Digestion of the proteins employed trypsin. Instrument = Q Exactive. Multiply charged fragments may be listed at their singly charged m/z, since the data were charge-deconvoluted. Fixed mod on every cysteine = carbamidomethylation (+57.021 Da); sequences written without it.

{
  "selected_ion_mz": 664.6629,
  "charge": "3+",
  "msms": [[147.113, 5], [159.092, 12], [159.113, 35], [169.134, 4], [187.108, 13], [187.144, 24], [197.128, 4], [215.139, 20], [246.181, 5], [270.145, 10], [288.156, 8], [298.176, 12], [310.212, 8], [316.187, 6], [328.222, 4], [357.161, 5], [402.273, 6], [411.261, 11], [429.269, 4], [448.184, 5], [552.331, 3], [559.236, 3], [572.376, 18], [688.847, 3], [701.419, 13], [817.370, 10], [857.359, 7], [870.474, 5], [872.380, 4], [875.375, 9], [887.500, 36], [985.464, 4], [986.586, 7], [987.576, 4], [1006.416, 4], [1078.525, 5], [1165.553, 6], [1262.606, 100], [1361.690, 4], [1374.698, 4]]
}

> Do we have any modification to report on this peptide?
No, none to report.

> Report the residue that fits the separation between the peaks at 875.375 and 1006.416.
The match is methionine (M): gap 131.041, residue mass 131.040.

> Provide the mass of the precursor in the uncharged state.
M = (m/z − 1.00728) × 3 = 1990.967 Da.

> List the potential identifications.
MSQTPVCAMVWEGLGVVK, confident, 99%

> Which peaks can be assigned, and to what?
147.113 (y1) | 159.092 (W immonium) | 246.181 (y2) | 298.176 (TPV internal) | 328.222 (y3-NH3) | 357.161 (PVC internal) | 402.273 (y4) | 448.184 (b4) | 559.236 (PVCAM internal) | 572.376 (y6) | 701.419 (y7) | 857.359 (b8-H2O) | 870.474 (y8-NH3) | 875.375 (b8) | 887.500 (y8) | 1006.416 (b9)